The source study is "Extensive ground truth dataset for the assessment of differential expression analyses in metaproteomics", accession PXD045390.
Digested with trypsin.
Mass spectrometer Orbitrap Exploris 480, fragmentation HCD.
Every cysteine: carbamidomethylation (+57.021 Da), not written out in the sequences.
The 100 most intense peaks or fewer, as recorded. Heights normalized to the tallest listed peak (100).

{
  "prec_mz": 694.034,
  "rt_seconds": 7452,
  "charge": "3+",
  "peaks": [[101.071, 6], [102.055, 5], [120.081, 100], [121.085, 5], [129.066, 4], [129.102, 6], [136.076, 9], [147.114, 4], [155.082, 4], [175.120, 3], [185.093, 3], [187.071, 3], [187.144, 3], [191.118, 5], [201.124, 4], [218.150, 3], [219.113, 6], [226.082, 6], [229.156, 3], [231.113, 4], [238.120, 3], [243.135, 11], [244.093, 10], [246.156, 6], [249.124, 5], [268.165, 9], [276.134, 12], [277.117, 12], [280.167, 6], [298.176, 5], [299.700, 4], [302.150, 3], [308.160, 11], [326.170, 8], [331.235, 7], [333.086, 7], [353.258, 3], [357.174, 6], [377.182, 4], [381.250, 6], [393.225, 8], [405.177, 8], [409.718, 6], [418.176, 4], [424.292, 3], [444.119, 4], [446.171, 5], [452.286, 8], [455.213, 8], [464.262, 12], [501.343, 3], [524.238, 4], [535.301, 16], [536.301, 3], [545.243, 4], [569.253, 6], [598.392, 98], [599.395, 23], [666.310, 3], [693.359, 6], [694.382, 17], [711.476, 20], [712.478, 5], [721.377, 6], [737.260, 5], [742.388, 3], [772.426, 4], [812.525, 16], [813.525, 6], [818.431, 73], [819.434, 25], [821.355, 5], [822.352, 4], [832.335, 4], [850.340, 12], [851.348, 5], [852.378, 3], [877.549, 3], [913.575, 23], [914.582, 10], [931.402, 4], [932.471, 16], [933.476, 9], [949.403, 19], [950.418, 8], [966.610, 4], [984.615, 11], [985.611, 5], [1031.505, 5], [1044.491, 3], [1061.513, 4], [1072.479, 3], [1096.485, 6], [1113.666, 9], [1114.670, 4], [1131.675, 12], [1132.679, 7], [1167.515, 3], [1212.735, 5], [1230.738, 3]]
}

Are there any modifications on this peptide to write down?
Nope.

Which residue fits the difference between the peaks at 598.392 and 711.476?
The spacing of 113.084 matches leucine or isoleucine (L/I), whose residue mass is 113.084.

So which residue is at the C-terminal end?
Lysine (K).

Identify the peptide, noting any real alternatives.
GAFEGCDIVFATTIPGLLAK, probability 0.99

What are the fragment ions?
120.081 (imm. F); 598.392 (y6+); 913.575 (y9+); 599.395 (y6+ M+1); 711.476 (y7+); 949.403 (b9+); 812.525 (y8+); 850.340 (b8+); 276.134 (b3+); 1131.675 (y11+); 277.117 (int(FE)); 984.615 (y10+); 914.582 (y9+ M+1); 1113.666 (y11-H2O+); 268.165 (int(IPG)); 405.177 (b4+); 452.286 (int(PGLLA)); 1132.679 (y11+ M+1); 333.086 (int(GCD)); 331.235 (y3+); 813.525 (y8+ M+1); 101.071 (a2+); 381.250 (int(IPGL)); 129.102 (y1-H2O+); 219.113 (int(AF)); 1096.485 (b10+); 1212.735 (y12-H2O+); 712.478 (y7+ M+1); 737.260 (b7+); 121.085 (imm. F M+1); 985.611 (y10+ M+1); 249.124 (int(FE-CO)); 851.348 (b8+ M+1); 191.118 (int(AF-CO)); 102.055 (imm. E); 446.171 (int(GCDI)); 147.114 (y1+); 377.182 (a4+); 966.610 (y10-H2O+); 201.124 (y2-NH3+); 155.082 (int(PG)); 299.700 (y6++); 1114.670 (y11-H2O+ M+1); 832.335 (b8-H2O+); 931.402 (b9-H2O+); 129.066 (b2+); 1167.515 (b11+); 218.150 (y2+); 1230.738 (y12+); 187.071 (int(EG)); 501.343 (y5+)